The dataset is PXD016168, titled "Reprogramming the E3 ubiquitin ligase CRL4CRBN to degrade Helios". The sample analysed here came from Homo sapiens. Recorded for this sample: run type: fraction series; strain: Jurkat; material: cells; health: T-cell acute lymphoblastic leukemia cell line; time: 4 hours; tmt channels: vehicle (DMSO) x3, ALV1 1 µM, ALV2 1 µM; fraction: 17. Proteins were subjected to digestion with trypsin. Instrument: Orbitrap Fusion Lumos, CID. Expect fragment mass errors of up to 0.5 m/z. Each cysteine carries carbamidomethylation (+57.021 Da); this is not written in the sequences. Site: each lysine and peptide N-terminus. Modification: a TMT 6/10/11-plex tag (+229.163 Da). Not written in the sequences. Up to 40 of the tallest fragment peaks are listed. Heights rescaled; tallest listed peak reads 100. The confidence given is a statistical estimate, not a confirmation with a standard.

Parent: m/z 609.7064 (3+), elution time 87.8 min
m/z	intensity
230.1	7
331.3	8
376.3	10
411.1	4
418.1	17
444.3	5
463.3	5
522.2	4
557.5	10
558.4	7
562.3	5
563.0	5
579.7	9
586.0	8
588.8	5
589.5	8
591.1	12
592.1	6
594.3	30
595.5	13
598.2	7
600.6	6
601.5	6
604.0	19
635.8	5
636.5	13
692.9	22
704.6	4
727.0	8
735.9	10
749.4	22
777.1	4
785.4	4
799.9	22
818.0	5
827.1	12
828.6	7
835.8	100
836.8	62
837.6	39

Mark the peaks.
376.3 = y1 +K; 418.1 = y3++ +TK; 562.3 = y5++ +CE; 635.8 = y6++ +F; 692.9 = y7++ +I; 749.4 = y8++ +I; 331.3 = b1 +T; 444.3 = b2 +I; 557.5 = b3 +I; 704.6 = b4 +F; 604.0 = prec-H2O+++

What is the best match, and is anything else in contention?
TIIFCETKK
Confidence: 0.99

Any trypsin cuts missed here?
The number of missed sites is 1: after K8.

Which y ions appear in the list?
y1, y3, y5, y6, y7 and y8.

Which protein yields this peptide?
Nucleolar RNA helicase 2 (DDX21, Q9NR30), residues 441 to 449.

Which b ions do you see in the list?
b1, b2, b3 and b4.